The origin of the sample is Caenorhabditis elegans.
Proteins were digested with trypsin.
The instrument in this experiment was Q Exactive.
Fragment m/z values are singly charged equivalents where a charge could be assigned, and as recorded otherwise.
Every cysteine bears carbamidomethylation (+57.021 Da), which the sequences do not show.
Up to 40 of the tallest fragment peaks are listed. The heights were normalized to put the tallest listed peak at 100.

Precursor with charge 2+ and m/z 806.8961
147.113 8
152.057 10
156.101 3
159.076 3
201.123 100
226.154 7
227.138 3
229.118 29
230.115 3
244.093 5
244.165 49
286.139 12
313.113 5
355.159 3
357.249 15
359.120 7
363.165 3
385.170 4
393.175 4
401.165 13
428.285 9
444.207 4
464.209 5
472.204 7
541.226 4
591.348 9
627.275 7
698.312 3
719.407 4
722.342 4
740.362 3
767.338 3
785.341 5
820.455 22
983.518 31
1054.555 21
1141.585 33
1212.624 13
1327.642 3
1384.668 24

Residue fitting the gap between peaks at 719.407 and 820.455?
The gap amounts to 101.048; the matching residue is threonine (T) at residue mass 101.048.

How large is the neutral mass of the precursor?
The m/z less the proton mass (1.00728), all multiplied by 2, is 1611.778 Da.

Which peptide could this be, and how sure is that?
1) DIGDASAYTQYALPK	0.99

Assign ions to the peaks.
147.113,y1+
159.076,internal AS
201.123,a2+
226.154,y2-H2O+
227.138,y2-NH3+
229.118,b2+
230.115,internal TQ
244.093,internal GDA
244.165,y2+
286.139,b3+
357.249,y3+
363.165,internal QYA
393.175,internal YTQ
401.165,b4+
428.285,y4+
444.207,a5+
472.204,b5+
541.226,b6-H2O+
591.348,y5+
719.407,y6+
820.455,y7+
983.518,y8+
1054.555,y9+
1141.585,y10+
1212.624,y11+
1327.642,y12+
1384.668,y13+

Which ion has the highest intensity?
The ion a2+ gives the peak at m/z 201.123; it corresponds to the first 2 residues (DI), charge 1+, minus CO.